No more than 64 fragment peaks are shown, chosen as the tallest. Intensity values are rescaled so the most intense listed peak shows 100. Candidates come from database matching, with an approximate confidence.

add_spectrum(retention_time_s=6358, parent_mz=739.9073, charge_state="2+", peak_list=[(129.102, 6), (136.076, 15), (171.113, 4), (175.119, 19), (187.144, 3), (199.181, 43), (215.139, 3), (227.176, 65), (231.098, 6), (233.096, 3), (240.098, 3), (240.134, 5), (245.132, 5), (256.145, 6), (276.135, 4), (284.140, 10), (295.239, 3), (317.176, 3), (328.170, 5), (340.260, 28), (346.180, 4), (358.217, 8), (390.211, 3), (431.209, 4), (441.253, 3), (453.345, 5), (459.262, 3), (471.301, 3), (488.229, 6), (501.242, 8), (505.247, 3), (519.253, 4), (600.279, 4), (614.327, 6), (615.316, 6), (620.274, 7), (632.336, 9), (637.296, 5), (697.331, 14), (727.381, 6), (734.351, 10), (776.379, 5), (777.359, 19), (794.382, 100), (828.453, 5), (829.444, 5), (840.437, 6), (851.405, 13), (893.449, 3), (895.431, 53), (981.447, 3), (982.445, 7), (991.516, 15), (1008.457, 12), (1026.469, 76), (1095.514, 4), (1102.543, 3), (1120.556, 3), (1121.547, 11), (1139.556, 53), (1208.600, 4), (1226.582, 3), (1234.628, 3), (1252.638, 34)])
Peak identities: y1+ +R (175.12); y4+ +YFD (600.28); y5+ +P (697.33); y6+ +P (794.38); y7+ +T (895.43); y8+ +M (1026.47); y9+ +L (1139.56); y10+ +I (1252.64); b2+ +LI (227.18); b3+ +I (340.26); b4+ +L (453.35); y6-H2O+ (776.38); y6-NH3+ (777.36); y8-H2O+ (1008.46); y9-H2O+ (1121.55); y10-H2O+ (1234.63); a2+ (199.18); int. MT (233.10); int. LM (245.13); int. LMT-H2O (328.17); int. LMT (346.18); int. ILM (358.22); int. ILMT (459.26); int. IILM (471.30); int. PPYF (505.25); int. PPYFD (620.27); imm Y (136.08)
Ranking:
* LIILMTPPYFDR | secure, 99%
Modifications: none
Precursor mass error: -0.2 ppm
Intensity explained: 75%
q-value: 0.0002
Source protein: Adenylate kinase 8 (g.17933, A0A1B6FAH0)
Position in protein: 63-74
Measured neutral mass: 1477.800 Da

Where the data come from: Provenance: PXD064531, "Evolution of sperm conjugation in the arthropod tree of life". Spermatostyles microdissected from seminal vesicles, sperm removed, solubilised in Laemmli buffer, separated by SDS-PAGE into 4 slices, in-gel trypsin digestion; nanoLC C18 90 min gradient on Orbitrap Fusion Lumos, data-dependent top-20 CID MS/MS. Experimental condition: organism: Cuerna striata; material: spermatostyles (pooled from several males); extract: SDS-PAGE gel slice, in-gel tryptic digest; fraction: gel slice 3. Proteins were digested with trypsin. MS used: Orbitrap Fusion Lumos.